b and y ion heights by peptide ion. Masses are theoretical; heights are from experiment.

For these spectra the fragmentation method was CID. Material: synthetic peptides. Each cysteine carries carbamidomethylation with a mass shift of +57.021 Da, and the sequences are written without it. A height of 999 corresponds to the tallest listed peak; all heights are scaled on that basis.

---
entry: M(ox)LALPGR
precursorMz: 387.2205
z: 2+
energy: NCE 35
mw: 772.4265
peak_mz: [175.119, 232.140, 257.161, 261.127, 329.193, 332.164, 442.277, 445.248, 513.314, 599.322, 626.398]
h: [33, 21, 11, 483, 565, 555, 561, 238, 999, 5, 59]
ann: ["y1", "y2", "y5++", "b2", "y3", "b3", "y4", "b4", "y5", "b6", "y6"]

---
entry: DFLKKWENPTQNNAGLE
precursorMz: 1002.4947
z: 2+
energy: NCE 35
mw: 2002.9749
peak_mz: [318.166, 376.187, 389.203, 503.246, 504.282, 531.274, 579.801, 617.289, 630.325, 632.377, 694.354, 745.348, 750.857, 751.375, 808.397, 814.905, 818.456, 843.915, 846.395, 871.447, 872.426, 928.968, 943.448, 944.981, 947.499, 1057.491, 1061.542, 1158.594, 1186.533, 1259.642, 1372.613, 1387.700, 1500.708, 1501.743, 1615.786, 1628.803, 1686.823, 1741.887, 1743.845, 1856.929]
h: [6, 57, 26, 28, 47, 5, 7, 89, 6, 139, 23, 77, 52, 52, 171, 147, 197, 245, 65, 237, 179, 844, 999, 798, 697, 485, 793, 59, 71, 149, 188, 303, 228, 202, 33, 39, 16, 6, 5, 1]
ann: ["y3", "b3", "y4", "y5", "b4", "b8++", "b9++", "y6", "b10++", "b5", "b11++", "y7", "y13++", "b12++", "b13++", "y14++", "b6", "b14++", "y8", "y15++", "b15++", "b16++", "y9", "y16++", "b7", "y10", "b8", "b9", "y11", "b10", "y12", "b11", "y13", "b12", "b13", "y14", "b14", "y15", "b15", "b16"]

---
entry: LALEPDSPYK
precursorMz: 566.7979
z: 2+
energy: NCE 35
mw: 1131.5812
peak_mz: [185.128, 298.213, 305.148, 310.176, 353.674, 407.229, 418.195, 427.255, 474.737, 494.261, 510.256, 524.308, 609.288, 639.335, 706.341, 726.367, 823.420, 835.383, 948.467, 986.483, 1019.504]
h: [111, 114, 1, 4, 49, 30, 3, 369, 272, 57, 22, 6, 11, 25, 999, 21, 2, 309, 404, 16, 42]
ann: ["b2", "b3", "y5++", "y2", "y6++", "y3", "y7++", "b4", "y8++", "y4", "y9++", "b5", "y5", "b6", "y6", "b7", "b8", "y7", "y8", "b9", "y9"]

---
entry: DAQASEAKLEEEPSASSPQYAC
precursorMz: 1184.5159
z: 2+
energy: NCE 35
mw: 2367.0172
peak_mz: [386.167, 413.149, 473.199, 541.208, 602.242, 638.260, 651.296, 673.279, 725.292, 801.374, 812.324, 822.373, 848.380, 883.361, 914.416, 914.458, 948.420, 970.393, 978.445, 991.936, 1027.455, 1043.500, 1059.977, 1067.446, 1091.484, 1095.495, 1127.002, 1172.543, 1196.489, 1301.586, 1325.531, 1398.638, 1454.574, 1485.670, 1556.708, 1567.658, 1643.740, 1695.753, 1730.771, 1766.790, 1827.824, 1895.833, 1955.883, 1982.865]
h: [6, 16, 3, 4, 16, 253, 1, 66, 110, 26, 86, 1, 1, 35, 84, 84, 7, 20, 9, 6, 22, 151, 147, 999, 14, 201, 3, 116, 40, 739, 97, 16, 48, 35, 163, 51, 106, 30, 139, 14, 2, 6, 18, 6]
ann: ["b4", "y3", "b5", "y4", "b6", "y5", "b12++", "b7", "y6", "b8", "y7", "b16++", "y15++", "y8", "b18++", "b9", "y17++", "y9", "b19++", "y18++", "y19++", "b10", "b20++", "y10", "y20++", "b21++", "y21++", "b11", "y11", "b12", "y12", "b13", "y13", "b14", "b15", "y14", "b16", "y15", "b17", "y16", "b18", "y17", "b19", "y18"]

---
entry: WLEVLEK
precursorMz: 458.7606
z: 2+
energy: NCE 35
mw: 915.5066
peak_mz: [147.113, 276.155, 300.171, 309.179, 365.721, 389.239, 429.213, 488.308, 528.282, 617.350, 641.366, 730.435, 770.408]
h: [116, 153, 315, 17, 15, 99, 155, 123, 113, 999, 268, 185, 53]
ann: ["y1", "y2", "b2", "y5++", "y6++", "y3", "b3", "y4", "b4", "y5", "b5", "y6", "b6"]